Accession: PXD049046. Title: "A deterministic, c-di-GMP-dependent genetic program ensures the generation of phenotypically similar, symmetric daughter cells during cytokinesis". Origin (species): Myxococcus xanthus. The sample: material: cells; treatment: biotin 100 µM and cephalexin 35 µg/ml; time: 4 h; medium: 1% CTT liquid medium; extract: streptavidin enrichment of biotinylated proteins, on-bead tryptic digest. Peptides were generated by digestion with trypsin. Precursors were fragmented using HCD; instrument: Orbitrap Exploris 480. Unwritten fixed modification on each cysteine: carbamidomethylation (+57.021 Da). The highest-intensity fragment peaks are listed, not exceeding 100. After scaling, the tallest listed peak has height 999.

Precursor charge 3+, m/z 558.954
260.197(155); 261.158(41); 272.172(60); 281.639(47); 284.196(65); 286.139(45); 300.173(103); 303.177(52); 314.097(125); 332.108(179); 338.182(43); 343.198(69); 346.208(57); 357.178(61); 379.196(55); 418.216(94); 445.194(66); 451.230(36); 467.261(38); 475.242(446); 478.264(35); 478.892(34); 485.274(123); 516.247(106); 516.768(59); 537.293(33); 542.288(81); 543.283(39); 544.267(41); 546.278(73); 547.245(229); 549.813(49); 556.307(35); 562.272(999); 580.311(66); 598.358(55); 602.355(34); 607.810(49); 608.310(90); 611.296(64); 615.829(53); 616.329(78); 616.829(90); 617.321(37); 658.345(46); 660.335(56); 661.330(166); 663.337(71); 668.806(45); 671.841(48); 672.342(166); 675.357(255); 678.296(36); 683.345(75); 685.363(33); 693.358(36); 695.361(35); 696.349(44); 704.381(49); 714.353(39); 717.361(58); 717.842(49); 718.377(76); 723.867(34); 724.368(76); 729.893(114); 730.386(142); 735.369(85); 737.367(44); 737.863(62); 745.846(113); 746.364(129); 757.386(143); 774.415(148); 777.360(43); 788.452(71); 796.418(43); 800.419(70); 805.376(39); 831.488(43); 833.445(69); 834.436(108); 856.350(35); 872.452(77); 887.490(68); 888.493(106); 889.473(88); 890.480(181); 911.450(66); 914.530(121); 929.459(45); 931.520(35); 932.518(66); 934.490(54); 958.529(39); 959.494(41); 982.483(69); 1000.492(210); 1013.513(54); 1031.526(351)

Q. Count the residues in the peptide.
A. It has 16 residues.

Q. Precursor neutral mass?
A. 1673.840 Da; that is (m/z − 1.00728) times 3.

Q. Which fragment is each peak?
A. 281.639 (y5++) | 286.139 (int(PTS)) | 314.097 (b3-H2O) | 332.108 (b3) | 338.182 (y6++) | 357.178 (int(PTSA)) | 418.216 (y3) | 445.194 (b4) | 475.242 (y4) | 544.267 (y5-H2O) | 562.272 (y5) | 580.311 (y11++) | 615.829 (y12++) | 616.329 (y12++ M+1) | 616.829 (y12++ M+2) | 675.357 (y6) | 729.893 (y14++) | 911.450 (b9-H2O) | 929.459 (b9) | 934.490 (y9) | 982.483 (b10-H2O) | 1000.492 (b10) | 1013.513 (y10-H2O) | 1031.526 (y10)

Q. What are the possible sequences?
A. DTDLAKPTSALSGGWR
Chance of being right: 0.99
Another precursor seems to contribute: EKLNHHPVQMQMPIGAEDR, charge 4, m/z 558.28; its peaks: 485.274 (b4) | 547.245 (y5) | 660.335 (y6) | 757.386 (y7)